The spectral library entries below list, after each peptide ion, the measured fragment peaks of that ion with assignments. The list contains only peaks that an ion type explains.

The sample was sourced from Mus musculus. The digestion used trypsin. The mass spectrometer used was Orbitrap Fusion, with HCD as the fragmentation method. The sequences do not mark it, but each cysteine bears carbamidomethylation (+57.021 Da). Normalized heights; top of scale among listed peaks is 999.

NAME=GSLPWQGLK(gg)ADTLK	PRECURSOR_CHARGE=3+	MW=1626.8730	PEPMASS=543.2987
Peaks
(117.066 m/z, 80) <a2>
(127.050 m/z, 72) <b2-H2O>
(129.102 m/z, 109) <y1-H2O>
(130.086 m/z, 74) <y1-NH3>
(145.061 m/z, 109) <b2>
(147.113 m/z, 212) <y1>
(159.092 m/z, 127) <Imm-W>
(183.148 m/z, 31) <int. LP-CO>
(211.144 m/z, 37) <int. LP>
(240.134 m/z, 393) <b3-H2O>
(256.144 m/z, 436) <int. PW-CO>
(258.145 m/z, 44) <b3>
(260.197 m/z, 59) <y2>
(284.139 m/z, 671) <int. PW>
(315.144 m/z, 94) <int. WQ>
(361.245 m/z, 210) <y3>
(395.227 m/z, 55) <y6(2+)>
(412.197 m/z, 271) <int. PWQ>
(413.252 m/z, 24) <int. GLK(gg)>
(429.213 m/z, 36) <int. K(gg)AD>
(451.766 m/z, 26) <y7(2+)>
(457.588 m/z, 49) <y11(3+)>
(458.257 m/z, 31) <y4-H2O>
(469.218 m/z, 102) <int. PWQG>
(476.271 m/z, 124) <y4>
(530.256 m/z, 27) <int. K(gg)ADT>
(535.302 m/z, 46) <y9-H2O(2+)>
(535.798 m/z, 134) <y9-NH3(2+)>
(547.308 m/z, 355) <y5>
(582.306 m/z, 89) <int. PWQGL>
(637.349 m/z, 188) <y10(2+)>
(676.871 m/z, 43) <y11-H2O(2+)>
(685.875 m/z, 994) <y11(2+)>
(708.350 m/z, 25) <b7-H2O>
(742.421 m/z, 55) <y12(2+)>
(742.919 m/z, 73) <y12(2+) 13C>
(789.447 m/z, 324) <y6>
(824.436 m/z, 73) <int. PWQGLK(gg)>
(902.527 m/z, 123) <y7>
(959.552 m/z, 999) <y8>
(1069.595 m/z, 122) <y9-H2O>
(1070.587 m/z, 504) <y9-NH3>
(1087.609 m/z, 602) <y9>
(1273.686 m/z, 228) <y10>
Chance of being right: 99%

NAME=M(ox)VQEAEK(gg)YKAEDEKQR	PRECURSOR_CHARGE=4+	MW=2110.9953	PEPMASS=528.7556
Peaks
(136.075 m/z, 461) <Imm-Y>
(175.119 m/z, 306) <y1>
(183.111 m/z, 132) <b2-CH4SO>
(219.116 m/z, 999) <a2>
(247.110 m/z, 177) <b2>
(271.656 m/z, 792) <y4-H2O(2+)>
(280.661 m/z, 403) <y4(2+)>
(285.169 m/z, 129) <y2-H2O>
(303.176 m/z, 314) <y2>
(438.211 m/z, 146) <y7(2+)>
(502.260 m/z, 245) <y8(2+)>
(512.755 m/z, 260) <prec-CH4SO(4+)>
(513.005 m/z, 205) <prec-CH4SO(4+) 13C>
(560.318 m/z, 163) <y4>
(583.795 m/z, 255) <y9(2+)>
(675.352 m/z, 194) <y5>
(704.860 m/z, 223) <y10(2+)>
(769.371 m/z, 182) <y11(2+)>
(804.384 m/z, 176) <y6>
(804.903 m/z, 378) <y12(2+)>
(860.415 m/z, 126) <y13-H2O(2+)>
(869.419 m/z, 229) <y13(2+)>
(875.420 m/z, 506) <y7>
Chance of being right: 99%

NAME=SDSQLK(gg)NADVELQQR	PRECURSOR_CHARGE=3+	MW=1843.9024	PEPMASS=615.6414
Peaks
(101.070 m/z, 45) <Imm-Q>
(102.054 m/z, 44) <Imm-E>
(158.092 m/z, 40) <y1-NH3>
(175.071 m/z, 167) <a2>
(175.119 m/z, 156) <y1>
(186.087 m/z, 59) <int. NA>
(198.087 m/z, 51) <int. SQ-H2O>
(201.124 m/z, 36) <int. VE-CO>
(203.066 m/z, 249) <b2>
(216.098 m/z, 155) <int. SQ>
(229.118 m/z, 50) <int. VE>
(272.089 m/z, 31) <b3-H2O>
(286.151 m/z, 39) <y2-NH3>
(290.096 m/z, 49) <b3>
(303.176 m/z, 142) <y2>
(329.182 m/z, 54) <int. SQL>
(400.147 m/z, 74) <b4-H2O>
(413.224 m/z, 41) <y3-H2O>
(414.208 m/z, 42) <y3-NH3>
(418.158 m/z, 75) <b4>
(431.236 m/z, 295) <y3>
(513.232 m/z, 36) <b5-H2O>
(527.292 m/z, 32) <y4-NH3>
(531.242 m/z, 54) <b5>
(543.253 m/z, 93) <int. K(gg)NAD>
(544.322 m/z, 556) <y4>
(655.353 m/z, 95) <y5-H2O>
(656.343 m/z, 107) <y5-NH3>
(673.365 m/z, 999) <y5>
(714.389 m/z, 35) <y11(2+)>
(755.398 m/z, 59) <y6-NH3>
(772.433 m/z, 459) <y6>
(869.441 m/z, 35) <y7-H2O>
(870.430 m/z, 78) <y7-NH3>
(887.458 m/z, 397) <y7>
(958.494 m/z, 216) <y8>
(1055.517 m/z, 51) <y9-NH3>
(1072.539 m/z, 287) <y9>
Chance of being right: 99%